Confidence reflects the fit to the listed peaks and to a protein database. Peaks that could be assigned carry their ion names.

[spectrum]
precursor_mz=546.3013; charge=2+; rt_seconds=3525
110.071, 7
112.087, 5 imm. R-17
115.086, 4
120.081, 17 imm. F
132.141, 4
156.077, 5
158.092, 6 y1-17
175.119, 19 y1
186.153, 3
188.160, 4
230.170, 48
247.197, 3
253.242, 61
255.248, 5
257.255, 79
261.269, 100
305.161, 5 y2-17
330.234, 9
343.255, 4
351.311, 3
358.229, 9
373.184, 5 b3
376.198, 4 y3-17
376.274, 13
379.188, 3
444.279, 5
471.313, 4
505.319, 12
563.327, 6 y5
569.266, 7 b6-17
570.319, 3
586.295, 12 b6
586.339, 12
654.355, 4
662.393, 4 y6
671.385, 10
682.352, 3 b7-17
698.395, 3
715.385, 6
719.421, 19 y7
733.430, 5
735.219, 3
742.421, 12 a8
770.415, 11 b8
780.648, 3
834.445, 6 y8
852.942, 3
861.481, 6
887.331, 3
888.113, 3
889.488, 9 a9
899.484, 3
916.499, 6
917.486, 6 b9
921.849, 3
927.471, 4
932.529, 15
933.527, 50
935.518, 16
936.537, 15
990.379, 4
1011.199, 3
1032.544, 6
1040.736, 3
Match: RTDGVGLAFR - very strong
Mods: none
Calculated mass: 1090.5883 Da
Precursor mass error: -0.3 ppm
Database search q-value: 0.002
Species: Mytilus galloprovincialis
Stretches of unproven order: R1-T2, L7-A8

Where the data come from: The sample originates from Mytilus galloprovincialis. Experimental condition: run type: fraction series; material: gills; mixed conditions: control, solvent control (acetone) and TDCPP 10 µg/L at 7 and 28 days; extract: high pH reversed-phase peptide fraction; fraction: fraction 3. Proteolytic enzyme: trypsin. The spectra were recorded on LTQ Orbitrap Elite.